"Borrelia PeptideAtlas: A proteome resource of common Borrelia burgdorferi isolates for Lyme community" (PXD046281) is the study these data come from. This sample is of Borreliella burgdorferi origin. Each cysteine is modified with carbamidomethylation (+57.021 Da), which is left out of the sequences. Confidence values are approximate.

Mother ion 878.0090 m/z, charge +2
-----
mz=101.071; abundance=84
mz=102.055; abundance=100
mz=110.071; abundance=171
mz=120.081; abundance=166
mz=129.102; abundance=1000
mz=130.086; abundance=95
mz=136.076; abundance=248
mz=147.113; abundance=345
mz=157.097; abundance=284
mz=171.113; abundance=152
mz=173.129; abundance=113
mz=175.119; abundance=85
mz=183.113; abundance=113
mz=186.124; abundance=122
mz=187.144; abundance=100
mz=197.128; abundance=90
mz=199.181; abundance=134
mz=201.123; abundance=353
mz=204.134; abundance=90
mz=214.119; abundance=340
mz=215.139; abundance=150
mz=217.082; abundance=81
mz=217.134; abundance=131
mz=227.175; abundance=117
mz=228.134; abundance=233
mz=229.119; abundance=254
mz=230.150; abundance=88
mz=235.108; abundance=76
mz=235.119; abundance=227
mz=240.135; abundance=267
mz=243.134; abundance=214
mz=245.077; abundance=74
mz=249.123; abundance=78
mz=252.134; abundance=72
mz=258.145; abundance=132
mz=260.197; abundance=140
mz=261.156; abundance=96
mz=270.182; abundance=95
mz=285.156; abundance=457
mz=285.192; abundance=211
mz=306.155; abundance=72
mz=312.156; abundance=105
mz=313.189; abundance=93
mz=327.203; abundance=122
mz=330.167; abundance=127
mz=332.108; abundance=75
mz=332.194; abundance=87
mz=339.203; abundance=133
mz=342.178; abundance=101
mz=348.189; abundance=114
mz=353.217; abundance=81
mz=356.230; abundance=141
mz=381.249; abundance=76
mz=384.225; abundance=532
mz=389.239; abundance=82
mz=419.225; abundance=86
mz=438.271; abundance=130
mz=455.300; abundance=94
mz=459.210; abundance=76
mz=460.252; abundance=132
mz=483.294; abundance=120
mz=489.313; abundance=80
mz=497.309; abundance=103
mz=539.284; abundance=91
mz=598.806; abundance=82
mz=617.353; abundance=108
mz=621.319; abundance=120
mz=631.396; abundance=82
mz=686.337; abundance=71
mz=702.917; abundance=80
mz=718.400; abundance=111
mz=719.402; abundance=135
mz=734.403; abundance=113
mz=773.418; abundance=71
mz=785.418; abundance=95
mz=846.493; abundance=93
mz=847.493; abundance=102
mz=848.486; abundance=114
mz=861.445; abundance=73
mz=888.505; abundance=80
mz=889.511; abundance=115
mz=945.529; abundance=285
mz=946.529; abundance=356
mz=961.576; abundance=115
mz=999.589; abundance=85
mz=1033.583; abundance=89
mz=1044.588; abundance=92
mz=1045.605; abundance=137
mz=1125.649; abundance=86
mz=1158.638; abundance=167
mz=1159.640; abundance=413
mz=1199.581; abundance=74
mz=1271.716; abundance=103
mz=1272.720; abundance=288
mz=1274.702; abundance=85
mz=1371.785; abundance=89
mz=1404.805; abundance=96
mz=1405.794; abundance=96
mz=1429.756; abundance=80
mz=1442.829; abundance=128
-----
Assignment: VGGVAVINVGAVTEVELK selected as M+1
How sure: weak, 55%
Other contenders: VGGVAVIN[Deamidated]VGAVTEVELK (very weak, 35%)
The 1 Da shift has two readings: isotope or deamidation.
Precursor neutral mass: 1754.003 Da (M+1 peak)
Fragment annotation, assuming the first: Imm-E at 102.055; a2 at 129.102; y1-NH3 at 130.086; y1 at 147.113; b2 at 157.097; a3 at 186.124; b3 at 214.119; internal GVA at 228.134; y2 at 260.197; internal VAV at 270.182; internal GGVA at 285.156; a4 at 285.192; internal VTE-H2O at 312.156; b4 at 313.189; internal VIN at 327.203; internal VTE at 330.167; internal NVGA at 342.178; a5 at 356.230; b5 at 384.225; y3 at 389.239; a6 at 455.300; internal TEVE at 459.210; b6 at 483.294; y5 at 617.353; y6 at 718.400; y6 13C at 719.402; y8 at 888.505; y8 13C at 889.511; y9 at 945.529; y9 13C at 946.529; y10 at 1044.588; y10 13C at 1045.605; y11 at 1158.638; y11 13C at 1159.640; y12 at 1271.716; y12 13C at 1272.720